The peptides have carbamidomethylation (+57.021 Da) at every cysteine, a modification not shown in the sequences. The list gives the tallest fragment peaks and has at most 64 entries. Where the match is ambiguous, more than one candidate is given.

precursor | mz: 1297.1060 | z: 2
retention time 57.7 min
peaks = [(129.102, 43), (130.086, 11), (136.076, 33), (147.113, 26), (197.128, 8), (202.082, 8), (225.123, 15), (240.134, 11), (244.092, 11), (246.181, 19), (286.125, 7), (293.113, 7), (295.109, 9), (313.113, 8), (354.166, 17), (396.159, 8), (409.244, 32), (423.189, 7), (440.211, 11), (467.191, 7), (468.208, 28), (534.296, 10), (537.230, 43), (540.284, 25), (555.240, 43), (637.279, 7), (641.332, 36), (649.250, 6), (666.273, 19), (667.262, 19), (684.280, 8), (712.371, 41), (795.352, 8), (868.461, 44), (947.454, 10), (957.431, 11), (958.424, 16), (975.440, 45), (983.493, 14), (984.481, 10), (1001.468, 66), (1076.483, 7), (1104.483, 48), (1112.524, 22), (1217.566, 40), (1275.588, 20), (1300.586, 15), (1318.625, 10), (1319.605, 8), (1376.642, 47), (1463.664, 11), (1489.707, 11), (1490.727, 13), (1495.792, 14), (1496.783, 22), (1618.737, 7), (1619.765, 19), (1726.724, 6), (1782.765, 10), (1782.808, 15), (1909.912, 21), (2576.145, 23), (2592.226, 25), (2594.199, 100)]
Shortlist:
1. [Gln->pyro-Glu]-QLENSEKYEITYEDGVATMYVK (0.99)
Mods: cyclisation to pyroglutamate on the N-terminus
Error: +1.3 ppm
Bond coverage: 19 of 21
Protein match: Titin (Ttn, A2ASS6)
Protein positions: 33397-33418
Species: Mus musculus
Measured neutral mass: 2592.197 Da
Marked peaks: 1104.483: b9; 1376.642: y12; 975.440: b8; 868.461: y8; 555.240: b5; 537.230: b5-H2O; 129.102: y1-H2O; 712.371: y6; 1217.566: b10; 641.332: y5; 136.076: Imm-Y; 409.244: y3; 468.208: b4; 147.113: y1; 540.284: y4; 1112.524: y10; 1909.912: y16; 1275.588: y11; 666.273: b6-H2O; 246.181: y2; 667.262: b6-NH3; 354.166: b3; 958.424: b8-NH3; 225.123: b2; 983.493: y9; 130.086: y1-NH3; 1489.707: y13; 957.431: b8-H2O; 244.092: internal EN; 1463.664: b12-H2O; 440.211: a4; 1318.625: b11; 534.296: internal KYEI; 1782.765: b15; 295.109: internal MY; 197.128: a2; 396.159: internal TMY; 795.352: b7-NH3; 684.280: b6; 202.082: internal NS; 1076.483: a9; 293.113: internal YE

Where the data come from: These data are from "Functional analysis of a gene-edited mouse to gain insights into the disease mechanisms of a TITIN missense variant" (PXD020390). This one is from Mus musculus. Experimental condition: material: heart. enzyme=trypsin. For these measurements the instrument was Q Exactive.